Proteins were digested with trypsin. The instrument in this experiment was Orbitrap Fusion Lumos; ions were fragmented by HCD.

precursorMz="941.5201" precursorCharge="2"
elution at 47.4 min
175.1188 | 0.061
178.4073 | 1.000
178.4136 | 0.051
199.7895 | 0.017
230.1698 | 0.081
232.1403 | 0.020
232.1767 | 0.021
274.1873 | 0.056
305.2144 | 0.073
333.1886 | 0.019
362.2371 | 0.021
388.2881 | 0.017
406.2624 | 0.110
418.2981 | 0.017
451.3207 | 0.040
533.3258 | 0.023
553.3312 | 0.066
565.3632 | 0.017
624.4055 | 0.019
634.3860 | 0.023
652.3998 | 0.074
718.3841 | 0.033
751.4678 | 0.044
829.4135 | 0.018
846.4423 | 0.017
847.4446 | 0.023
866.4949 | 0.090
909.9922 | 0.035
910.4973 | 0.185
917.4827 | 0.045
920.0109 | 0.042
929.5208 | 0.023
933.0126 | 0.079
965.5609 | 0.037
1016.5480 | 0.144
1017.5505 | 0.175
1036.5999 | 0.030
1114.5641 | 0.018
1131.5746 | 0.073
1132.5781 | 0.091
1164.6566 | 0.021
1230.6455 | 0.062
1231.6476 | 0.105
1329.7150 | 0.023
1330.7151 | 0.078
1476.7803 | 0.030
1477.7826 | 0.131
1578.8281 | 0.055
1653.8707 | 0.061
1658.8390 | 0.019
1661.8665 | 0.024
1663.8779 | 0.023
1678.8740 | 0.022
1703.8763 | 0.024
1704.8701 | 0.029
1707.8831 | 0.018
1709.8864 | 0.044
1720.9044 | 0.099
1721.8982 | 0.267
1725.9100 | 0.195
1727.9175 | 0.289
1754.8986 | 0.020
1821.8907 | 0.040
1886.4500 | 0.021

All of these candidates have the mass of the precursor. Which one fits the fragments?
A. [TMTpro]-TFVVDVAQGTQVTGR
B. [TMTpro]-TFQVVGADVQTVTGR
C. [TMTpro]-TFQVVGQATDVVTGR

[TMTpro]-TFVVDVAQGTQVTGR, choice A. Matched b and y ions by option: 19 for A, 7 for B and 7 for C.

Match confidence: 99%
What each peak is: 175.1188 -> y1; 232.1403 -> y2; 305.2144 -> cleaved tag; 333.1886 -> y3; 406.2624 -> b1; 553.3312 -> b2; 624.4055 -> a3; 634.3860 -> b3-H2O; 652.3998 -> b3; 718.3841 -> y7; 751.4678 -> b4; 829.4135 -> y8-NH3; 846.4423 -> y8; 866.4949 -> b5; 917.4827 -> y9; 933.0126 -> prec-NH3++; 965.5609 -> b6; 1016.5480 -> y10; 1017.5505 -> y10 isotope; 1036.5999 -> b7; 1131.5746 -> y11; 1132.5781 -> y11 isotope; 1164.6566 -> b8; 1230.6455 -> y12; 1329.7150 -> y13; 1476.7803 -> y14